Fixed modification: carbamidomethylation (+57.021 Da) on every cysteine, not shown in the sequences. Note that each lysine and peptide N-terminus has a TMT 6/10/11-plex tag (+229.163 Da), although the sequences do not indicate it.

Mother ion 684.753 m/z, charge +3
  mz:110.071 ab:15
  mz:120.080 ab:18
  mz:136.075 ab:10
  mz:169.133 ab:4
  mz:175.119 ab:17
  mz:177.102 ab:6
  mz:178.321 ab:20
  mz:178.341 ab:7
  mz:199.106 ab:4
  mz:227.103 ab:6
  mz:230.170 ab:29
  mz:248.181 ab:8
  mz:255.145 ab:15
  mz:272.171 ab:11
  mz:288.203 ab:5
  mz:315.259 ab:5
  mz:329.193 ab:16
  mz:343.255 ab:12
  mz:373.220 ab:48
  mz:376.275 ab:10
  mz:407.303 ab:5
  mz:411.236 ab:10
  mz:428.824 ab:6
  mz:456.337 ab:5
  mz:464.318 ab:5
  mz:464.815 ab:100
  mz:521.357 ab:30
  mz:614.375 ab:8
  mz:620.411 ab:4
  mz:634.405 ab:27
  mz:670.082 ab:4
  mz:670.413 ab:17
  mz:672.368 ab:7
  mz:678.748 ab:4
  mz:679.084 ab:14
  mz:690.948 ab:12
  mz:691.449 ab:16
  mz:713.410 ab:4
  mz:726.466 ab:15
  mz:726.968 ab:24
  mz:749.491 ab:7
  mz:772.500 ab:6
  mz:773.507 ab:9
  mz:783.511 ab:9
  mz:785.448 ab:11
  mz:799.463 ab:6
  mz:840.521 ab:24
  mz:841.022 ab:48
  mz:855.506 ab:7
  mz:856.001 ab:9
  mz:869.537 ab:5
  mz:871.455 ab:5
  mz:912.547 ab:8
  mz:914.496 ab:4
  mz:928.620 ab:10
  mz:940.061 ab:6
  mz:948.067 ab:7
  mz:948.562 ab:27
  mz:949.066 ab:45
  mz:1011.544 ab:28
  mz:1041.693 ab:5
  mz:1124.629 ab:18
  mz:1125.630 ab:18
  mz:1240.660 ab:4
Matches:
#1 LLKDLPELALDTPR 99%
Mods: only the fixed ones
Molecular formula: C88[13C]8H164N20[15N]2O26
Monoisotopic mass: 2051.2396 Da
Intensity explained: 64%
Bond coverage: 12 of 13
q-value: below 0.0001
Organism: Homo sapiens
Measured neutral mass: 2051.237 Da
Peak labels: y1 (175.119), int TP (199.106), int PE (227.103), intact tag (230.170), y2-17 (255.145), y2 (272.171), a1 (315.259), b1 (343.255), y3 (373.220), b3^2 (407.303), b2 (456.337), b4^2 (464.815), b5^2 (521.357), b7^2 (634.405), y6 (672.368), precursor-18^3 (678.748), precursor-17^3 (679.084), b8^2 (690.948), b8^2 isotope (691.449), b9^2 (726.466), b9^2 isotope (726.968), y7 (785.448), b11^2 (840.521), b11^2 isotope (841.022), y13^2 (855.506), y13^2 isotope (856.001), y8 (914.496), b4 (928.620), y9 (1011.544), y10 (1124.629), y10 isotope (1125.630)

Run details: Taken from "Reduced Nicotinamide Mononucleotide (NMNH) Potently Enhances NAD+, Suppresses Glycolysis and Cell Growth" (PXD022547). Sampled organism(s): Homo sapiens. The sample: material: cultured cells. Cleaved with trypsin. Instrument used: Orbitrap Fusion Lumos. Fragmentation used: HCD.